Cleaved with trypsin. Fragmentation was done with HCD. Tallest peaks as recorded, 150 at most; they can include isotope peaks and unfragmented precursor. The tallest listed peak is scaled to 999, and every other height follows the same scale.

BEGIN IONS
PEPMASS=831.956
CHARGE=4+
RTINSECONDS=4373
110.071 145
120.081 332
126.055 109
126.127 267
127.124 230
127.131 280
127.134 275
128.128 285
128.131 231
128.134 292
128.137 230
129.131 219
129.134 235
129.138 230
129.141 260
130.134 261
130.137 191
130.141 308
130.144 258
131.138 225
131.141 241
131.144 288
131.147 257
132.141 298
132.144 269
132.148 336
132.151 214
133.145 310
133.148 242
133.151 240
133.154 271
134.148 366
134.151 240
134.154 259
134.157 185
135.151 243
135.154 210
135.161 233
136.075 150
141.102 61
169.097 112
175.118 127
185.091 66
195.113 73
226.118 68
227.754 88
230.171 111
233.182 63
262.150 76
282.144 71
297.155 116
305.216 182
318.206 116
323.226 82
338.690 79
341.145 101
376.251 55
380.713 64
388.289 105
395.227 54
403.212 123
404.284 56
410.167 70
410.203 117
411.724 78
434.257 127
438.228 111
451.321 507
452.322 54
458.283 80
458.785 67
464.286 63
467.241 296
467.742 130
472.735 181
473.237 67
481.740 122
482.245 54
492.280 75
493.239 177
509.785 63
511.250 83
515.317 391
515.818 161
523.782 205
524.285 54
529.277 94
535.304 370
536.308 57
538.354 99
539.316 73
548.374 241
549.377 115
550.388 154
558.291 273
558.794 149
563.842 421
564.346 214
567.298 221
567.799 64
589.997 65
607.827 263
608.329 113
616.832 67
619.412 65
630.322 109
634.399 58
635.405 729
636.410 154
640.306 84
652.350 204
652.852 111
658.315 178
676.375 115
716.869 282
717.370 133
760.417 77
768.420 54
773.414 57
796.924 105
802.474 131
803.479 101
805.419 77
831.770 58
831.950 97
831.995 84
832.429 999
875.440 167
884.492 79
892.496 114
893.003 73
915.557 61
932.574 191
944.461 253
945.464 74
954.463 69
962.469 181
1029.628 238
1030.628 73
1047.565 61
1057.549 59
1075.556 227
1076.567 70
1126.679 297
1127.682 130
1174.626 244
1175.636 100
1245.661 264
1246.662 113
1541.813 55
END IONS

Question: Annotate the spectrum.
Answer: 120.081: Imm-F; 126.127: reporter; 127.124: reporter; 127.131: reporter; 127.134: reporter; 128.128: reporter; 128.131: reporter; 128.134: reporter; 128.137: reporter; 129.131: reporter; 129.134: reporter; 129.138: reporter; 129.141: reporter; 130.134: reporter; 130.137: reporter; 130.141: reporter; 130.144: reporter; 131.138: reporter; 131.141: reporter; 131.144: reporter; 131.147: reporter; 132.141: reporter; 132.144: reporter; 132.148: reporter; 132.151: reporter; 133.145: reporter; 133.148: reporter; 133.151: reporter; 133.154: reporter; 134.148: reporter; 134.151: reporter; 134.154: reporter; 134.157: reporter; 135.151: reporter; 135.154: reporter; 135.161: reporter; 141.102: int AP-CO; 169.097: int AP; 185.091: int PS; 195.113: int PP; 226.118: int PQ; 282.144: int PPS; 297.155: int PAQ; 305.216: tag ion; 318.206: y_3^2+; 341.145: int PQD; 395.227: int PPSL; 410.203: int QPPS; 434.257: b_1; 451.321: y_1; 452.322: y_1 iso1; 492.280: int PPPSL; 511.250: int PPSQT; 515.317: y_7^2+; 515.818: y_7^2+ iso1; 535.304: b_2; 536.308: b_2 iso1; 538.354: y_2; 563.842: y_8^2+; 564.346: y_8^2+ iso1; 635.405: y_3; 636.410: y_3 iso1; 658.315: int PPSQTF; 760.417: b_4; 831.950: precursor^4+; 875.440: b_5; 892.496: y_14^2+; 893.003: y_14^2+ iso1; 932.574: y_6; 944.461: b_6-H2O; 945.464: b_6-H2O iso1; 962.469: b_6; 1029.628: y_7; 1030.628: y_7 iso1; 1047.565: a_7; 1057.549: b_7-H2O; 1075.556: b_7; 1076.567: b_7 iso1; 1126.679: y_8; 1127.682: y_8 iso1; 1174.626: b_8; 1175.636: b_8 iso1; 1245.661: b_9; 1246.662: b_9 iso1; 1541.813: b_12

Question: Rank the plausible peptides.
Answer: [TMTpro]-ETPQDSLVAPAQPPSQTFPPPSLPSK[TMTpro] - near certain, 99%

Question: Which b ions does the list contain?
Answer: b1, b2, b4, b5, b6, b7, b8, b9 and b12.

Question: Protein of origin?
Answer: AF4/FMR2 family member 1 (AFF1, P51825), residues 257 to 282.

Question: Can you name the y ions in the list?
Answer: y1, y2, y3, y6, y7, y8 and y14.